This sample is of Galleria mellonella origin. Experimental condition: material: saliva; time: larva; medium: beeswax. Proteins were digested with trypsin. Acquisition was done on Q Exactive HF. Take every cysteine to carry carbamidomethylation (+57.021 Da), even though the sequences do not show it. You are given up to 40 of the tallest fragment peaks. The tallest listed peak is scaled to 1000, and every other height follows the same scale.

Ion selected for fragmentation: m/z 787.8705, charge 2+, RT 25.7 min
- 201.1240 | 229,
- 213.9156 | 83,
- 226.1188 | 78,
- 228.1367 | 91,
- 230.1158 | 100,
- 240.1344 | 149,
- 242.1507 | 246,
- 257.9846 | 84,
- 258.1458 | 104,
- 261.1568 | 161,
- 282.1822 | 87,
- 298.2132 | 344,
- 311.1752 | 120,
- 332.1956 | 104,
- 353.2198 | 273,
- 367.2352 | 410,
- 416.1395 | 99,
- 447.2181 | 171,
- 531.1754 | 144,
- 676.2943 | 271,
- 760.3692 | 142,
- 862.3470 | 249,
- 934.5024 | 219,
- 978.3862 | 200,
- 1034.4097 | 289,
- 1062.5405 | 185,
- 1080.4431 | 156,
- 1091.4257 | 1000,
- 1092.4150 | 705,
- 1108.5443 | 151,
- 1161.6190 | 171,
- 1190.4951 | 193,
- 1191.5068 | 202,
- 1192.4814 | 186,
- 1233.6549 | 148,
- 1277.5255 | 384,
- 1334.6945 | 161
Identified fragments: 261.16 -> y2 +NK, 332.20 -> y3 +A, 447.22 -> y4 +D, 676.29 -> y6 +ND, 862.35 -> y8 +AD, 1034.41 -> y10 +GD, 1091.43 -> y11 +G, 1190.50 -> y12 +V, 1277.53 -> y13 +S, 298.21 -> b3 +ALL, 367.24 -> b4-H2O, 201.12 -> internal LS, 416.14 -> internal DADN, 1191.51 -> y12 isotope
Peptide matches: {"ALLSVGGDADNDDANK": "99%"}
PTMs: none | Explained intensity: 51% | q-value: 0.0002 | Precursor neutral mass: 1573.726 Da | Order not fixed by the main ion series: A1-L3, G7-D8, A9-D10, N11-D12, N15-K16